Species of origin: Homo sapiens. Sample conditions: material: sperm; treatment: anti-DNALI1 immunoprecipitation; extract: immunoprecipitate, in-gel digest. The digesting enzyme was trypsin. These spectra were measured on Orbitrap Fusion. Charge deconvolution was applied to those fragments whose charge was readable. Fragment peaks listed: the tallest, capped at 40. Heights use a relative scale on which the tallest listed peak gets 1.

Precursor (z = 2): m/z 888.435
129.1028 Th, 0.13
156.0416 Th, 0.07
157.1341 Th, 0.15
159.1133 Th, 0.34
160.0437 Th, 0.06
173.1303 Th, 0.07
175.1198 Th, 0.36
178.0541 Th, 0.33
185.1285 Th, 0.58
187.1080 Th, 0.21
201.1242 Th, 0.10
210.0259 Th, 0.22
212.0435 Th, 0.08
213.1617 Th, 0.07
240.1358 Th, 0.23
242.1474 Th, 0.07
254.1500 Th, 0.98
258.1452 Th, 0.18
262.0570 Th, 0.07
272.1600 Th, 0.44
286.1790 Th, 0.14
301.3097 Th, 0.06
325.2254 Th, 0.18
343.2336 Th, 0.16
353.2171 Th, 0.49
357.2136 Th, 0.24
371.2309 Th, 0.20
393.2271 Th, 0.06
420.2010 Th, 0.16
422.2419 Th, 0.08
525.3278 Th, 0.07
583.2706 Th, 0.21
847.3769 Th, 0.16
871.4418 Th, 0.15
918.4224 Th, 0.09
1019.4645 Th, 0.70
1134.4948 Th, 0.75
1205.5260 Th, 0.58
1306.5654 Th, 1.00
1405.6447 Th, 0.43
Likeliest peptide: VSAIVTYVSC(pam)DWFSK
Certainty: speculative, 35%
Measured neutral mass: 1774.855 Da
Ions assigned: y10 1306.5654; internal SAI-H2O 254.1500; y9 1205.5260; b4-H2O 353.2171; internal SAI 272.1600; y11 1405.6447; a2 159.1133; b3-H2O 240.1358; b2 187.1080; b4 371.2309; b3 258.1452; a4 343.2336; y1-H2O 129.1028